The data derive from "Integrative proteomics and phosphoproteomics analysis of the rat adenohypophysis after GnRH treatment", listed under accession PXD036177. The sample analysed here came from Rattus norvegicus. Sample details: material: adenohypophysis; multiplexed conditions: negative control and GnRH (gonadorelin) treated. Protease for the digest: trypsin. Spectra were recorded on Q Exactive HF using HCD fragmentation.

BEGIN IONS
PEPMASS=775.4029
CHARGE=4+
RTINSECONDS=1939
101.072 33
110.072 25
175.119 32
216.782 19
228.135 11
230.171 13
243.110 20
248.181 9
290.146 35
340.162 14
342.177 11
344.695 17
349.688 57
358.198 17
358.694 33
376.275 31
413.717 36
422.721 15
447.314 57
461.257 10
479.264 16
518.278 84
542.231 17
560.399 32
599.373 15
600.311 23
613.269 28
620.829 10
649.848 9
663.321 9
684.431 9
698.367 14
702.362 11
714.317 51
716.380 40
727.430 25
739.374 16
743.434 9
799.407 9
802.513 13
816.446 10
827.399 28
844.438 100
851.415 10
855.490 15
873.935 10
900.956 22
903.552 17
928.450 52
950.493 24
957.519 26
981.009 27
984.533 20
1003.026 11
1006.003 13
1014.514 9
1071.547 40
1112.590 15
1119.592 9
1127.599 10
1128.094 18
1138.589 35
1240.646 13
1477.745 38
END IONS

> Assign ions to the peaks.
101.072 -> Q immonium | 110.072 -> H immonium | 175.119 -> y_1 | 228.135 -> internal IN | 230.171 -> tag ion | 243.110 -> internal NQ | 290.146 -> y_2 | 340.162 -> internal PNQ | 342.177 -> internal NQV | 461.257 -> b_3 | 518.278 -> b_4 | 542.231 -> y_4 | 613.269 -> y_5 | 698.367 -> b_6-H2O | 714.317 -> y_6 | 716.380 -> b_6 | 739.374 -> y_13^2 | 816.446 -> a_7 | 827.399 -> y_7 | 844.438 -> b_7 | 851.415 -> y_15^2 | 900.956 -> y_16^2 | 928.450 -> y_8 | 950.493 -> y_17^2 | 957.519 -> b_8 | 981.009 -> b_17^2 | 1006.003 -> y_18-NH3^2 | 1014.514 -> y_18^2 | 1127.599 -> b_20-H2O^2 | 1128.094 -> y_20^2 | 1138.589 -> y_10 | 1477.745 -> y_13

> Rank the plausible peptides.
[+229.1629]-GSSGPTQINQVVSHPNQPLTITAHDDR
Chance of being right: 0.99